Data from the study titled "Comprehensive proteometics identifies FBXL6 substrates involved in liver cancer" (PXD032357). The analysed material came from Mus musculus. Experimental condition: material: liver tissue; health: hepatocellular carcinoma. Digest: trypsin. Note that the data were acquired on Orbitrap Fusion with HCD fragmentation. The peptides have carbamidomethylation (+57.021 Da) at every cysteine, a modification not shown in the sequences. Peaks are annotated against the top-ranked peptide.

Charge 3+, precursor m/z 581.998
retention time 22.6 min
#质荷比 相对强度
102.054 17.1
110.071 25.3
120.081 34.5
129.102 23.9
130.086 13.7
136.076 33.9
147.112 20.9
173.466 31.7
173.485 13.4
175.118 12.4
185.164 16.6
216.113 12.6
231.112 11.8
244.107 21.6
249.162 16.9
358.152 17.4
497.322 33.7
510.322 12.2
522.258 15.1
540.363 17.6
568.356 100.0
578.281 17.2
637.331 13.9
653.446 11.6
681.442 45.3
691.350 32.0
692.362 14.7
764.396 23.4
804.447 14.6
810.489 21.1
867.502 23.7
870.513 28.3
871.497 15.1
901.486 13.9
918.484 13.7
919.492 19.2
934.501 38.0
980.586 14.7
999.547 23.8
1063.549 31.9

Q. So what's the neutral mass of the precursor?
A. The value is 1742.972 Da, the product of (m/z − 1.00728) and 3.

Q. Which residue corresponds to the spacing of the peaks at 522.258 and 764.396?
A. The match is lysine (K) with a diglycine remnant of ubiquitin: gap 242.138, residue mass 242.138.

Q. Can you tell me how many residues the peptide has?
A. 14 residues long.

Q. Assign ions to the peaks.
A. 568.356 = b5; 681.442 = b6; 934.501 = y7; 120.081 = b2-NH3++; 497.322 = b4; 1063.549 = y8; 129.102 = y1-H2O; 999.547 = y8-CH4SO; 867.502 = b8; 764.396 = y5; 810.489 = b7; 147.112 = y1; 540.363 = a5; 102.054 = E immonium; 249.162 = b4++; 522.258 = y4; 980.586 = b9; 130.086 = y1-NH3; 653.446 = a6

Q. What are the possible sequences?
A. RVLQALEGLK(gg)M(ox)VEK
Conf.: 99%
Close rivals: none found

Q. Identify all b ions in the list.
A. b4, b5, b6, b7, b8 and b9.

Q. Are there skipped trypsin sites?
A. Count: 1. Location: after R1.

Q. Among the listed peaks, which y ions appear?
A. y1, y4, y5, y7 and y8.

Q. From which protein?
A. Small ribosomal subunit protein eS19 (Rps19, Q9CZX8), residues 102 to 115.